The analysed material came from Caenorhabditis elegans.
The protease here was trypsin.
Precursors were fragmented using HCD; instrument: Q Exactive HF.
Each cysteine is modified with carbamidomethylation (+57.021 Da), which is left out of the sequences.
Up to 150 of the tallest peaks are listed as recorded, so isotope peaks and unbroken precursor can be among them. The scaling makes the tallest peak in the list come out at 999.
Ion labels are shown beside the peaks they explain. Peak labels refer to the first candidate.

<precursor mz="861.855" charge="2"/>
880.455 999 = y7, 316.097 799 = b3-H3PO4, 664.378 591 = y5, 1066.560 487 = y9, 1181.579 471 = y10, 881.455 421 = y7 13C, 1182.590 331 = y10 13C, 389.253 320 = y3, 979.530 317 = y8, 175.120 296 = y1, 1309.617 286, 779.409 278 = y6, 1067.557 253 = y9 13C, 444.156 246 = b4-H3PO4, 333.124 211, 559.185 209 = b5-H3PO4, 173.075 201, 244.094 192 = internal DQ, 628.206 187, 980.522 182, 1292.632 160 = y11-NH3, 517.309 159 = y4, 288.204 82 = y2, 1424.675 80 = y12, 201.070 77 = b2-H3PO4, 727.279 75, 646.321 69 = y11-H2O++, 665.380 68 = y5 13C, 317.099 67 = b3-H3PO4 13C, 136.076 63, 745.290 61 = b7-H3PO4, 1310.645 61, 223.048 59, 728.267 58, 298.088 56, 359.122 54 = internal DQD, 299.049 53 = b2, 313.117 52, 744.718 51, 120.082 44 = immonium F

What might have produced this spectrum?
  S[+79.9663]MDQDSVTDFQTIR | near certain, 99%

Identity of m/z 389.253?
Ion y3 is the peak at m/z 389.253: the last 3 residues (TIR), charge 1+.